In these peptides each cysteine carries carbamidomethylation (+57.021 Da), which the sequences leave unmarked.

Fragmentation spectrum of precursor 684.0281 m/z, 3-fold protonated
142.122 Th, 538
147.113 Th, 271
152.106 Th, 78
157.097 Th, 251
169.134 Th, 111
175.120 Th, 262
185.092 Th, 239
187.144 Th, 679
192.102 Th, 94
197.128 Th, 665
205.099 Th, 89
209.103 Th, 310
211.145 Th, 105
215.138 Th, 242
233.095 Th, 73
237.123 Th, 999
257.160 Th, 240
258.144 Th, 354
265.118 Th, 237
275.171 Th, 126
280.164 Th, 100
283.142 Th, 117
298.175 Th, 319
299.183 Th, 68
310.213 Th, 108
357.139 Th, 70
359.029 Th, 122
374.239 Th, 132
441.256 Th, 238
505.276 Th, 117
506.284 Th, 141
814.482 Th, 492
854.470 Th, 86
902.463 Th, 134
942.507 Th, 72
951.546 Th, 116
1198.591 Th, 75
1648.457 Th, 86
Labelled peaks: 147.113 is y1 +K | 275.171 is y2 +Q | 374.239 is y3 +V | 505.276 is y4 +M | 814.482 is y7 +PLV | 951.546 is y8 +H | 215.138 is b2 +IT | 257.160 is y2-18 | 258.144 is y2-17 | 197.128 is b2-18 | 298.175 is b3-18 | 187.144 is a2 | 211.145 is internal PL | 237.123 is internal TY-28 | 265.118 is internal TY | 310.213 is internal PLV
Proposed peptide: ITTYFDGTTVHPLVMVQK
How sure: fairly confident, 90%
Close rivals: n/a
Elemental formula: C94H148N22O27S
Error: +1.0 ppm
Backbone bonds with an ion: 7 of 17
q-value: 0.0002
Measured neutral mass: 2049.062 Da
Order not fixed by the main ion series: I1-T2, T3-V10, P12-V14

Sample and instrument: Taxonomy: Microbacterium sp. LEw-1055. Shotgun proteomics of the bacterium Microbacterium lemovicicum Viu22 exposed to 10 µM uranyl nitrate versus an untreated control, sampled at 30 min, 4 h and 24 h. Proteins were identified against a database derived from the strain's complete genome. Experimental condition: strain: Viu22. Enzyme: trypsin. Note that the instrument was Q Exactive HF.